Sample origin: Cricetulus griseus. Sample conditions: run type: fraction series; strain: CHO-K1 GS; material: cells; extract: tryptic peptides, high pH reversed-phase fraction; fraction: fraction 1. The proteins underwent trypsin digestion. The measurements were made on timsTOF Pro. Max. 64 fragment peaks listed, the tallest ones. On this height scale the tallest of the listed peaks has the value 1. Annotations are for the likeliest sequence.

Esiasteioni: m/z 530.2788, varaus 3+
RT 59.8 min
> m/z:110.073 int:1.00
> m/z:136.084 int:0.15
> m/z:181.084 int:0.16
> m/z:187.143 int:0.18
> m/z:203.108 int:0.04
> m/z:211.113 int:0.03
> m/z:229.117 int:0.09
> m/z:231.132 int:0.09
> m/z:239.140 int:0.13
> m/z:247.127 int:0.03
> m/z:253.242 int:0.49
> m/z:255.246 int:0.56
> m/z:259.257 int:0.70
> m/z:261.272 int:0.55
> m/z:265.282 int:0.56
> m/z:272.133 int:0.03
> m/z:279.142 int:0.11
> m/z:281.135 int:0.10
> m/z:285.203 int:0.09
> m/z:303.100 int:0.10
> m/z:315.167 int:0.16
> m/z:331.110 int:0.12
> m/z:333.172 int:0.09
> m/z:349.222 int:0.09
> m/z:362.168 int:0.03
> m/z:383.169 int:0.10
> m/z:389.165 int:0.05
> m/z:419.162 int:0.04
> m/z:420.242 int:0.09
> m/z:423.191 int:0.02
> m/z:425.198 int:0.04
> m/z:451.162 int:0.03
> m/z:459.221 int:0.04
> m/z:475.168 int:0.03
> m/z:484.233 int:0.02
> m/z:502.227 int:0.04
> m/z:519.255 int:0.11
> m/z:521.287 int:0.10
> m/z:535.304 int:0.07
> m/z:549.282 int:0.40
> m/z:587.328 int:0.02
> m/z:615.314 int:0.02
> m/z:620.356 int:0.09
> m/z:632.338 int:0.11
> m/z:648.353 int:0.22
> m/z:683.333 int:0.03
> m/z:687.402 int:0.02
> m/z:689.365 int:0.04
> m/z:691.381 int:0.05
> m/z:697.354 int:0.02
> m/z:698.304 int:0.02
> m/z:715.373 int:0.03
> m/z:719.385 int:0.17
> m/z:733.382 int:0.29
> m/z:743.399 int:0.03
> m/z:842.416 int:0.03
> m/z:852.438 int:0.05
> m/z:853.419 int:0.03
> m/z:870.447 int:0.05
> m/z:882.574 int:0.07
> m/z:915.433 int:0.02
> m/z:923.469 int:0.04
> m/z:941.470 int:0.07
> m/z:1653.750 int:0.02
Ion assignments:
ion	m/z
y4	519.255
y5	632.338
y6	733.382
y7	870.447
y8	941.470
b1	420.242
b2	549.282
b3	648.353
b4	719.385
y2-NH3	272.133
y4-NH3	502.227
y5-NH3	615.314
y6-H2O	715.373
y7-H2O	852.438
y7-NH3	853.419
y8-H2O	923.469
a2	521.287
a3	620.356
imm. H	110.073
Sequence: (tmtpro)-DEVAHTLTENR
Match probability: 99%
Chemical formula: C60[13C]7H110N18[15N]2O24
Calculated monoisotopic mass: 1587.8177 Da
Mass error: -2.0 ppm
Matched intensity: 35%
Backbone bonds with an ion: 7 of 10
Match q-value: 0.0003
Residues whose order the peaks leave open: T8-R11